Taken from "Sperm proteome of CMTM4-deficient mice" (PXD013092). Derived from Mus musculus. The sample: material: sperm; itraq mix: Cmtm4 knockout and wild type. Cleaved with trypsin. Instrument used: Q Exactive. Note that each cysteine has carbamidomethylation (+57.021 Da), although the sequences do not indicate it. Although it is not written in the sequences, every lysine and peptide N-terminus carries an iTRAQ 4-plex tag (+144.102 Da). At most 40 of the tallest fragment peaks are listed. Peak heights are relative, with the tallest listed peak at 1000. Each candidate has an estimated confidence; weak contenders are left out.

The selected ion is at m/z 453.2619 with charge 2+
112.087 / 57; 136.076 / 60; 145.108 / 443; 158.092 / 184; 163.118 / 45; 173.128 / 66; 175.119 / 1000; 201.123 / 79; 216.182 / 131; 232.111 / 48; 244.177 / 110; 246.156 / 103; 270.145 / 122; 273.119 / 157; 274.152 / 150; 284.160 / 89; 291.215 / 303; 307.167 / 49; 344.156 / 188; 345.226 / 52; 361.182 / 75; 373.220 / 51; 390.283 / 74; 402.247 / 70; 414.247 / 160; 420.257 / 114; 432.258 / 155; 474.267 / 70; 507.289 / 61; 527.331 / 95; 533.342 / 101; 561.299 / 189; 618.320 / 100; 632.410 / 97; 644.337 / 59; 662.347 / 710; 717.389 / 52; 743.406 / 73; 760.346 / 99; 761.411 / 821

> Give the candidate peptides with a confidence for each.
1. VTSIADR (confident)

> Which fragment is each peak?
175.119 y1, 662.347 y6, 145.108 whole tag, 561.299 y5, 344.156 y3-17, 158.092 y1-17, 414.247 b3-18, 273.119 y2-17, 432.258 b3, 216.182 a1, 244.177 b1, 527.331 b4-18, 201.123 int SI, 361.182 y3, 474.267 y4, 173.128 int SI-28, 644.337 y6-18, 112.087 R-17 immonium, 345.226 b2

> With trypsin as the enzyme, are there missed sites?
Missed sites: 0.

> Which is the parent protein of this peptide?
Ribose-phosphate pyrophosphokinase 1 (Prps1, Q9D7G0), residues 178 to 184; number of other genes with the same peptide: 2.

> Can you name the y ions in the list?
y1, y3, y4, y5 and y6.